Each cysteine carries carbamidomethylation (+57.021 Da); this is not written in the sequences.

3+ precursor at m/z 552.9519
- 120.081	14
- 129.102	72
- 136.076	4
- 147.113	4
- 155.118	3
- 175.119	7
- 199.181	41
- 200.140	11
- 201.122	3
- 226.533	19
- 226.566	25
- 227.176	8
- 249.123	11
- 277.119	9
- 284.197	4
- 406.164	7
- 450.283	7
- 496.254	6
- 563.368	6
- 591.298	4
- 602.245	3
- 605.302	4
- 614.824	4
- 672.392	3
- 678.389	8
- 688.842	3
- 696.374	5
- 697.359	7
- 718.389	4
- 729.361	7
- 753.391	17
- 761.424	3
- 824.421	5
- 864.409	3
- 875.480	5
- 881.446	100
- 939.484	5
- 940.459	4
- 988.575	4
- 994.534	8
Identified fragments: 147.113 y1+ +K | 450.283 y3+ +FR | 563.368 y4+ +L | 678.389 y5+ +D | 939.484 y7+ +NM[Oxidation] | 591.298 y9++ +EL | 729.361 y11++ +FE | 200.140 b2+ +AK | 605.302 b5+ +FEE | 718.389 b6+ +L | 129.102 y1-H2O+ | 875.480 y7-CH4SO+ | 697.359 y11-CH4SO++ | 120.081 F immonium
Best hit: AKFEELNM[Oxidation]DLFRK [99%]
Elemental formula: C74H117N19O22S; Calculated monoisotopic mass: 1655.8341 Da; Precursor error: -0.2 ppm; Intensity explained: 34%

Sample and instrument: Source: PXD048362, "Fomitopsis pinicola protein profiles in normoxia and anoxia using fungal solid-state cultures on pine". The sample was sourced from Fomitopsis pinicola. Enzyme: trypsin. These spectra were measured on Orbitrap Exploris 480.